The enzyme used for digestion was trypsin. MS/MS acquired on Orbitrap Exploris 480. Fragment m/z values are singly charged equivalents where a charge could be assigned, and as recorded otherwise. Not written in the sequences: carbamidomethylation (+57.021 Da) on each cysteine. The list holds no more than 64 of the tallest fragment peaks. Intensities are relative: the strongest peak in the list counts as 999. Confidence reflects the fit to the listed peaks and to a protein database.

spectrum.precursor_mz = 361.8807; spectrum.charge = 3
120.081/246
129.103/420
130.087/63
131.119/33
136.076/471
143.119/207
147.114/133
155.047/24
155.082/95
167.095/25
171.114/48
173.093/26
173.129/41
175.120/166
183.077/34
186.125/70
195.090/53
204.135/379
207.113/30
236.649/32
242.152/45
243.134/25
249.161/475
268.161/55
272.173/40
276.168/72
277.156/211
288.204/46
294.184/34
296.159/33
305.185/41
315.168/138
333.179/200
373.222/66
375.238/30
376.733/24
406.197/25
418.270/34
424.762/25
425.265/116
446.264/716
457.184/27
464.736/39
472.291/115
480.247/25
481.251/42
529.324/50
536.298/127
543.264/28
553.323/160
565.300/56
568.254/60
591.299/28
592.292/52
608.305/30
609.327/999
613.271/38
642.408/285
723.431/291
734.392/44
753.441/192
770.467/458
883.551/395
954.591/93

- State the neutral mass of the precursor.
  The m/z less the proton mass (1.00728), all multiplied by 3, is 1082.620 Da.

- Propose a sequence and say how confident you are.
  EALQLRPTR - confident

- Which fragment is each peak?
  y6 = 770.467, y7 = 883.551, y5 = 642.408, y6-NH3 = 753.441, y1 = 175.120, y8 = 954.591, y2 = 276.168, y3 = 373.222, y4 = 529.324, b2-H2O = 183.077, b3-H2O = 296.159, a2 = 173.093, y6-H2O++ = 376.733